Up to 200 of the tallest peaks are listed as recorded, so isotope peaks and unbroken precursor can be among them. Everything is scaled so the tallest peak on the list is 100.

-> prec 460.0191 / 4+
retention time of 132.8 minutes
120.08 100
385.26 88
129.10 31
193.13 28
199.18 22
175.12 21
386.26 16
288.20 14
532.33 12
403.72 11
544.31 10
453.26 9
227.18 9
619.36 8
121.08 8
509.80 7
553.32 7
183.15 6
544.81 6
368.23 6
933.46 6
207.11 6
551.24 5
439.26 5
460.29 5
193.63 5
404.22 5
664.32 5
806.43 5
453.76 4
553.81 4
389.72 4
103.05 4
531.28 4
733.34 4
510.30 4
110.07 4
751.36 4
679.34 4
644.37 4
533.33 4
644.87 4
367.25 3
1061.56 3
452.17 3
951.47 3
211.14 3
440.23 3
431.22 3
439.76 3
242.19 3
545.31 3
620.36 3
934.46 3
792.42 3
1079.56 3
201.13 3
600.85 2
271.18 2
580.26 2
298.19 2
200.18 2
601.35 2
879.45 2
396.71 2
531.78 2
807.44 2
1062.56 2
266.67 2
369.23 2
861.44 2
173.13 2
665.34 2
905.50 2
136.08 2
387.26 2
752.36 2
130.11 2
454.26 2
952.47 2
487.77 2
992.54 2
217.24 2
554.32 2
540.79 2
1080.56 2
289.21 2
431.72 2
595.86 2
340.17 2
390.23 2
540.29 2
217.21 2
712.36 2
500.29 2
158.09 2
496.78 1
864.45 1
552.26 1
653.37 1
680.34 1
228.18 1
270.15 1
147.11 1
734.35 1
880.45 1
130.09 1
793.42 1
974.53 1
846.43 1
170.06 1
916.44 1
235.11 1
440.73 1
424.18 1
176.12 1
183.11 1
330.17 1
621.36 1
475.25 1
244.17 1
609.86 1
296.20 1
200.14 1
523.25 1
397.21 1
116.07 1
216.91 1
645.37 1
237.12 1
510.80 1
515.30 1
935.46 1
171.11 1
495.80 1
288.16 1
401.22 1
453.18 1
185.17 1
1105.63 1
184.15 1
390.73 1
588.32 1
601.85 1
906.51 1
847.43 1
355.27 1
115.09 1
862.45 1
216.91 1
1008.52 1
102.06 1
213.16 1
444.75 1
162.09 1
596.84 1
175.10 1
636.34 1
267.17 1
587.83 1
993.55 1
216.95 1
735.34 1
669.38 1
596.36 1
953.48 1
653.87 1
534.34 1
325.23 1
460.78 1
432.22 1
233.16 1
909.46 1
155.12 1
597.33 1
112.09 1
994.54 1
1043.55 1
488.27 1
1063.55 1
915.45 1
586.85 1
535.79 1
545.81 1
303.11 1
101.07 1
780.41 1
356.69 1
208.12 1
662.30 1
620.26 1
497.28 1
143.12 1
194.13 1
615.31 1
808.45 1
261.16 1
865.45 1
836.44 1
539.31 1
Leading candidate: IIKPCNHVLSLSFPIR
Confidence: almost certain, 99%
Also possible: nothing close
Modifications: none; Elemental formula: C85H141N23O20S; Theoretical neutral mass: 1836.0444 Da; Explained intensity: 70%; Bonds covered: 11 of 15; Precursor neutral mass: 1836.047 Da
Annotated peaks: 110.07: immonium H, 112.09: immonium R-NH3, 120.08: immonium F, 121.08: immonium F 13C, 158.09: y(1)-NH3, 173.13: int. LS-CO, 175.12: y(1), 176.12: y(1) 13C, 183.11: int. LS-H2O, 183.15: int. PI-CO, 184.15: int. PI-CO 13C, 185.17: int. VL-CO, 193.13: y(3) 2+, 193.63: y(3) 2+ 13C, 194.13: y(3) 2+ 13C2, 199.18: a(2), 200.18: a(2) 13C, 201.13: int. LS, 207.11: int. SF-CO, 208.12: int. SF-CO 13C, 211.14: int. PI, 213.16: int. VL, 227.18: b(2), 235.11: int. SF, 242.19: int. IK, 266.67: y(4) 2+, 267.17: y(4) 2+ 13C, 271.18: y(2)-NH3, 288.20: y(2), 289.21: y(2) 13C, 355.27: b(3), 367.25: y(3)-H2O, 368.23: y(3)-NH3, 385.26: y(3), 386.26: y(3) 13C, 387.26: y(3) 13C2, 403.72: b(7) 2+, 404.22: b(7) 2+ 13C, 444.75: b(8)-NH3 2+, 452.17: int. PCNH, 453.26: b(8) 2+, 453.76: b(8) 2+ 13C, 454.26: b(8) 2+ 13C2, 509.80: b(9) 2+, 510.30: b(9) 2+ 13C, 510.80: b(9) 2+ 13C2, 515.30: y(4)-NH3, 532.33: y(4), 533.33: y(4) 13C, 534.34: y(4) 13C2, 544.31: b(10)-H2O 2+, 544.81: b(10)-H2O 2+ 13C, 545.31: b(10)-H2O 2+ 13C2, 545.81: b(10)-H2O 2+ 13C3, 551.24: int. PCNHV, 553.32: b(10) 2+, 553.81: b(10) 2+ 13C, 554.32: b(10) 2+ 13C2, 600.85: b(11)-H2O 2+, 609.86: b(11) 2+, 619.36: y(5), 620.36: y(5) 13C, 621.36: y(5) 13C2, 644.37: b(12)-H2O 2+, 644.87: b(12)-H2O 2+ 13C, 645.37: b(12)-H2O 2+ 13C2, 653.37: b(12) 2+, 653.87: b(12) 2+ 13C, 664.32: int. PCNHVL, 806.43: b(7), 807.44: b(7) 13C, 808.45: b(7) 13C2, 905.50: b(8), 906.51: b(8) 13C, 1105.63: b(10)

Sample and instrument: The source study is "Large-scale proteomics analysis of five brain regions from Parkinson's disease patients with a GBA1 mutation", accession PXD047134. The sample is from Homo sapiens. Sample details: material: brain tissue; clinical group: idiopathic Parkinson's disease. Protein cleavage by trypsin. The instrument was Q Exactive HF, and the fragmentation method was HCD.